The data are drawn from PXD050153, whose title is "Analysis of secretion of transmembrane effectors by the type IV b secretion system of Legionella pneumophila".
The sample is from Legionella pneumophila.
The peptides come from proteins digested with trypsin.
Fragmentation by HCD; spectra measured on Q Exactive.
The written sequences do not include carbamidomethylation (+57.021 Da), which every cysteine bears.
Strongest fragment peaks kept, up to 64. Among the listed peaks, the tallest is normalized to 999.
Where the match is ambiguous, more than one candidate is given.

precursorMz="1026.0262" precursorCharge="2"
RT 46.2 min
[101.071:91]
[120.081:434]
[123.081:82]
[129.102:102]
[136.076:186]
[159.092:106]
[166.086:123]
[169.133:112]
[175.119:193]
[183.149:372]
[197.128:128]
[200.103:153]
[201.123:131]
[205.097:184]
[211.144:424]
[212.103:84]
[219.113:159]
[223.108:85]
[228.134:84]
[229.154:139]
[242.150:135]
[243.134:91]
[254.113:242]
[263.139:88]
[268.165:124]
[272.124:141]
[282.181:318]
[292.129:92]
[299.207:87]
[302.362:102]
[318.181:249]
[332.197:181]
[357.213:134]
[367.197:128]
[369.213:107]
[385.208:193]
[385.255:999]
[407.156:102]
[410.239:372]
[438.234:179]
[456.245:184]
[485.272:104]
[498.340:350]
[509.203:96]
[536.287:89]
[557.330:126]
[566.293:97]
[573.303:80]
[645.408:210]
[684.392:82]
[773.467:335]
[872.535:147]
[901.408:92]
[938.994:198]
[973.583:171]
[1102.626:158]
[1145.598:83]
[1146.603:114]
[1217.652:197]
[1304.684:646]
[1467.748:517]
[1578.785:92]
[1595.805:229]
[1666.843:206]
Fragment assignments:
175.119  y1 +R
385.255  y3 +PL
498.340  y4 +L
645.408  y5 +F
773.467  y6 +Q
872.535  y7 +V
973.583  y8 +T
1102.626  y9 +E
1217.652  y10 +D
1304.684  y11 +S
1467.748  y12 +Y
1595.805  y13 +Q
1666.843  y14 +A
938.994  y16²⁺ +PL
272.124  b3 +SSP
385.208  b4 +L
456.245  b5 +A
1578.785  y13-NH3
254.113  b3-H2O
367.197  b4-H2O
438.234  b5-H2O
566.293  b6-H2O
357.213  a4
183.149  int(PL-CO)
200.103  int(AQ)
201.123  int(TV)
211.144  int(PL)
228.134  int(VQ)
282.181  int(PLA)
292.129  int(QY)
369.213  int(SPLA)
410.239  int(PLAQ)
573.303  int(PLAQY)
101.071  Q immonium
120.081  F immonium
136.076  Y immonium
Matches:
1. SSPLAQYSDETVQFLPLR: 99%
Chemical formula: C92H143N23O30
Calculated monoisotopic mass: 2050.0371 Da
Precursor mass error: +0.4 ppm
Explained intensity: 73%
Bonds covered: 15 of 17
Precursor neutral mass: 2050.038 Da
Cleavage: one end was not made by the enzyme
Order not shown by the fragments: P16-L17